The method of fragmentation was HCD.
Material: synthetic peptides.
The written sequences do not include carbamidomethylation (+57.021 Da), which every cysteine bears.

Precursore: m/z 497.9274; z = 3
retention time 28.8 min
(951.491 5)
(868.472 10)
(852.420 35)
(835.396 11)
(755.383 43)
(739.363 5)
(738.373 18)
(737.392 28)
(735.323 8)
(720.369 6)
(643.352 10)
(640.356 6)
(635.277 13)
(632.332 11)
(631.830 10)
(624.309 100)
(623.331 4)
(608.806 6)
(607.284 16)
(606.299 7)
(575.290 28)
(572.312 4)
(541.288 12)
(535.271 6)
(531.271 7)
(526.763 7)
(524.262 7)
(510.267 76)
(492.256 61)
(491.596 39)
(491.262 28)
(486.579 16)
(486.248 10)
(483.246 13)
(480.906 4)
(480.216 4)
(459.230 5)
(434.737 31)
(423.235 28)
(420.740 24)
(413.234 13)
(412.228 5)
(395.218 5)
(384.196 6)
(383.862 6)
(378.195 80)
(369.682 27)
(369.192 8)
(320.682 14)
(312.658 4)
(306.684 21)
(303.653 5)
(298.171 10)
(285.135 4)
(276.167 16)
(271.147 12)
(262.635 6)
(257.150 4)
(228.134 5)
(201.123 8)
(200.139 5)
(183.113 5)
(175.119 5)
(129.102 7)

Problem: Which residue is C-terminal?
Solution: R, arginine.

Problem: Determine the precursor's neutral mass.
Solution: 1490.760 Da; that is (m/z − 1.00728) times 3.

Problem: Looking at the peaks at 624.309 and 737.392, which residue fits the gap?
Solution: Observed 113.083, residue mass 113.084, matched to leucine or isoleucine (L/I).

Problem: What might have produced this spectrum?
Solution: KFHQVDINSFTR (prob. 0.99)

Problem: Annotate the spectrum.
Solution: {"175.119": "y1", "200.139": "int QV-CO", "228.134": "int QV", "262.635": "b4-NH3^2", "271.147": "b4^2", "276.167": "b2", "285.135": "int FH", "303.653": "y5-H2O^2", "312.658": "y5^2", "320.682": "b5^2", "369.192": "b6-H2O^2", "369.682": "b6-NH3^2", "378.195": "b6^2", "395.218": "b3-H2O", "413.234": "b3", "423.235": "y3", "434.737": "b7^2", "480.216": "int HQVD", "483.246": "b8-NH3^2", "492.256": "parent-NH3^3", "510.267": "y4", "524.262": "b4-NH3", "526.763": "b9-NH3^2", "531.271": "y9-H2O^2", "535.271": "b9^2", "541.288": "b4", "606.299": "y5-H2O", "607.284": "y5-NH3", "608.806": "b10^2", "623.331": "b5-NH3", "624.309": "y5", "640.356": "b5", "720.369": "y6-NH3", "737.392": "y6", "755.383": "b6", "835.396": "y7-NH3", "852.420": "y7", "868.472": "b7", "951.491": "y8"}

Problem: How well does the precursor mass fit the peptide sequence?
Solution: Error in ppm: -1.8 (calculated m/z 497.9283).

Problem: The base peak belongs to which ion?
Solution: m/z 624.309 corresponds to y5, i.e. the last 5 residues (NSFTR), charge 1+.

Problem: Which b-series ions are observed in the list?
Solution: b2, b3, b4, b5, b6, b7, b9 and b10.